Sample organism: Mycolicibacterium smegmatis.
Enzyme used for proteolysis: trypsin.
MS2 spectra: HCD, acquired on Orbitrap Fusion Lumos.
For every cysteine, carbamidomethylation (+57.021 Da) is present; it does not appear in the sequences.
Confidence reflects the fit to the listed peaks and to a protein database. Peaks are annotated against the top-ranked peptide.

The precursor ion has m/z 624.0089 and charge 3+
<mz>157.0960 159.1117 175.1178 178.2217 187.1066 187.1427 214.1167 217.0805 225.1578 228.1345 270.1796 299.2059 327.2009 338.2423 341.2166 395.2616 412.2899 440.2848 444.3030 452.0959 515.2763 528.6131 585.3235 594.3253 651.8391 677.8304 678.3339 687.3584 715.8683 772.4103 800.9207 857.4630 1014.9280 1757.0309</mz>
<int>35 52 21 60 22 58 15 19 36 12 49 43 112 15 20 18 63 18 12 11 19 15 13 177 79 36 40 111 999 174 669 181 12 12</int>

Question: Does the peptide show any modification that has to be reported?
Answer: No, there is none to report.

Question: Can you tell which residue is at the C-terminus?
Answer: That is arginine (R).

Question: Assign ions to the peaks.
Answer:
- y(1), 175.12
- y(3), 444.30
- y(11) 2+, 594.33
- y(12) 2+, 651.84
- y(13) 2+, 687.36
- y(14) 2+, 715.87
- y(15) 2+, 772.41
- y(16) 2+, 800.92
- y(17) 2+, 857.46
- b(2), 157.10
- b(3), 270.18
- b(4), 327.20
- b(5), 440.28
- y(11)-H2O 2+, 585.32
- a(4), 299.21
- a(5), 412.29
- internal DT, 217.08
- internal GIG, 228.13
- internal LGIG, 341.22

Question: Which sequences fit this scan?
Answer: GVLGIGADTAQATAAELRR
Estimated probability: 0.99
Runners-up: none close

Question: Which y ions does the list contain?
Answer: y1, y3, y11, y12, y13, y14, y15, y16 and y17.